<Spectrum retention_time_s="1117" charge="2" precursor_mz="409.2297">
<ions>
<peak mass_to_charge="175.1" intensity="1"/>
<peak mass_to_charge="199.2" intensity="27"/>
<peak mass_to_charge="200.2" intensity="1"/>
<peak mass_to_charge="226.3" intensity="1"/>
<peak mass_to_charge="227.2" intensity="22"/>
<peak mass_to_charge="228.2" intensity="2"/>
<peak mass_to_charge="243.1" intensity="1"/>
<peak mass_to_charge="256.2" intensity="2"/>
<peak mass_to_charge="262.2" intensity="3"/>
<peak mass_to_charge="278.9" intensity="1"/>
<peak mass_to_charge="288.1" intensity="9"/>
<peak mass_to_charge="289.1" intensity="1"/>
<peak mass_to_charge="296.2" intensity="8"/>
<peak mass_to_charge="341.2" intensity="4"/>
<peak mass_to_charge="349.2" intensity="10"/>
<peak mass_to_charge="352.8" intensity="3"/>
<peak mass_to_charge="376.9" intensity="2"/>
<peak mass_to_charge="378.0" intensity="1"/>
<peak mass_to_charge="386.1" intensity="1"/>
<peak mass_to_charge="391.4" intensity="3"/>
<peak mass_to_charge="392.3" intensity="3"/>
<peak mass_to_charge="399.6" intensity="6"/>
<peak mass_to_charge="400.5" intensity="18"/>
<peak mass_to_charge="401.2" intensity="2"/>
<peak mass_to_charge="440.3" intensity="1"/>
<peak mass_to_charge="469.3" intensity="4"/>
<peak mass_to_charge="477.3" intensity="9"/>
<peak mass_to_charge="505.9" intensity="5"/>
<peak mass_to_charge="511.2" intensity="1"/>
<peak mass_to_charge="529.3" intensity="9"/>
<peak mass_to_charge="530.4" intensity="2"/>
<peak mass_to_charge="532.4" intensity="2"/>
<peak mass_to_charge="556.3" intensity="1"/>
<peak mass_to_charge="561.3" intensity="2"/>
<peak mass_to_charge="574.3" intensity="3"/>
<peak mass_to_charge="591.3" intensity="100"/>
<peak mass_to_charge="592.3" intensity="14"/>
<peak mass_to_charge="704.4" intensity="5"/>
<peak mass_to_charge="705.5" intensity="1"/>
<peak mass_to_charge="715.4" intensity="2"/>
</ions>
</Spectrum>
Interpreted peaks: 262.2 -> y2 +SR | 349.2 -> y3 +S | 477.3 -> y4 +Q | 591.3 -> y5 +N | 296.2 -> y5++ | 704.4 -> y6 +L | 352.8 -> y6++ | 227.2 -> b2 +LL | 341.2 -> b3 +N | 469.3 -> b4 +Q | 574.3 -> y5-NH3 | 199.2 -> a2 | 400.5 -> prec-H2O++ | 592.3 -> y5 isotope | 705.5 -> y6 isotope
Sequence: LLNQSSR
Confidence in the match: 0.99
Backbone bonds with an ion: 5 of 6; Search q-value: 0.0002; Protein match: Putative cardiolipin synthase (pgsA2, P9WPG5); Location: 61-67; Neutral mass: 816.445 Da

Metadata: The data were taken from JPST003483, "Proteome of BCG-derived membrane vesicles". The sample derives from Mycobacterium tuberculosis variant bovis BCG. Recorded for this sample: strain: BCG; material: membrane vesicles; extract: SDS-PAGE in-gel tryptic digest. The enzyme used for digestion was trypsin. Measured on LTQ Orbitrap Velos Pro. MS2 resolution: low (0.5 m/z tolerance).